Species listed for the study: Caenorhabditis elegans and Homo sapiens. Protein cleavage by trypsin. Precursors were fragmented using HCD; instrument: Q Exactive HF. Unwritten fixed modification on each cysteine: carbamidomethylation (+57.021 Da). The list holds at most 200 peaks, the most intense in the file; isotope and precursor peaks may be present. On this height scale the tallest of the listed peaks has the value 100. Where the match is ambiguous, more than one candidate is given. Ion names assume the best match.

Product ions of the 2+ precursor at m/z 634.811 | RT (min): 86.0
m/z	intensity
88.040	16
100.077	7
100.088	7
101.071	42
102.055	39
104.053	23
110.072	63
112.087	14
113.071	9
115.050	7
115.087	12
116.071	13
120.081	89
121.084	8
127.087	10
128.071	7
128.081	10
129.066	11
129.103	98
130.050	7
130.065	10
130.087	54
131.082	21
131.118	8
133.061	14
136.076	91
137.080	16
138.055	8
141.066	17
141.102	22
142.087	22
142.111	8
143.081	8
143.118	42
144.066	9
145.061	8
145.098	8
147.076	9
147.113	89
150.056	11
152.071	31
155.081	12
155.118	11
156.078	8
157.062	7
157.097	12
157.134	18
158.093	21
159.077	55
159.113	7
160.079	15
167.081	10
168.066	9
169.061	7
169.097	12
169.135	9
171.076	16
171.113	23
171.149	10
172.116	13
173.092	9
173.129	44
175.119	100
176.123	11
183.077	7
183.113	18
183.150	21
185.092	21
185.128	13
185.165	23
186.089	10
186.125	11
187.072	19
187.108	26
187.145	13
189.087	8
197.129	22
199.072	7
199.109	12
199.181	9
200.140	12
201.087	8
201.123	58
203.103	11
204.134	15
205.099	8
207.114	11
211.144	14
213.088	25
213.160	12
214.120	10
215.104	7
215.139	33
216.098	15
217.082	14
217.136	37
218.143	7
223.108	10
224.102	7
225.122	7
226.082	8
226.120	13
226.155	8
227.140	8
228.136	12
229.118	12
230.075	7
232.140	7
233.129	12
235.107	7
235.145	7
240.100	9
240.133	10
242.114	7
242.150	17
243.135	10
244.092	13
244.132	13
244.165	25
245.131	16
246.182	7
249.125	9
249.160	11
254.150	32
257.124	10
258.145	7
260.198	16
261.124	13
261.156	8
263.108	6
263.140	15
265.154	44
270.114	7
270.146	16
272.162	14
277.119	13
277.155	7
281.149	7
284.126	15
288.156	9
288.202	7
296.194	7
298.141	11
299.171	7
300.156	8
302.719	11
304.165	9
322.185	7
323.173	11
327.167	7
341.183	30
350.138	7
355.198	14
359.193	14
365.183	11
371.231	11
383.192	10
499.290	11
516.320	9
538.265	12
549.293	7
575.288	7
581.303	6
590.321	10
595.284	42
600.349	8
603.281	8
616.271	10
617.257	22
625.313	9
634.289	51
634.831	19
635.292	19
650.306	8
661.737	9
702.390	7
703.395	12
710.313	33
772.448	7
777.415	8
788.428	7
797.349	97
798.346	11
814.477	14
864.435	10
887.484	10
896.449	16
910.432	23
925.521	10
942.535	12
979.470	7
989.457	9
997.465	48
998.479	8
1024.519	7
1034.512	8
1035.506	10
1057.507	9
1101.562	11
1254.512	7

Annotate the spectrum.
175.12: y1, 797.35: y7, 120.08: Imm-F, 159.08: b2, 997.47: y9, 595.28: y5, 102.06: Imm-E, 710.31: y6, 254.15: b3-H2O, 341.18: b4-H2O, 244.17: a3, 910.43: y8, 131.08: a2, 158.09: y1-NH3, 141.07: b2-H2O, 88.04: Imm-D, 270.15: internal SLS-H2O, 160.08: b2 isotope, 112.09: Imm-R-NH3, 359.19: b4, 272.16: b3, 538.27: y4, 798.35: y7 isotope, 176.12: y1 isotope, 288.16: internal SLS, 304.17: y2, 121.08: Imm-F isotope

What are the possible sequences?
ASLSLSDGSFER
Probability: 99%
Alternative assignments: nothing close

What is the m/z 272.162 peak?
m/z: 272.162 | Ion: b3 | Description: the first 3 residues (ASL), charge 1+

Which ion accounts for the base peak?
It is y1 at m/z 175.119: the last residue (R), charge 1+.

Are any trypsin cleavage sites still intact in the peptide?
No, none.

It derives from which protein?
Apoptosis-linked gene 2-interacting protein X 1 (alx-1, P34552, Caenorhabditis elegans), residues 111 to 122.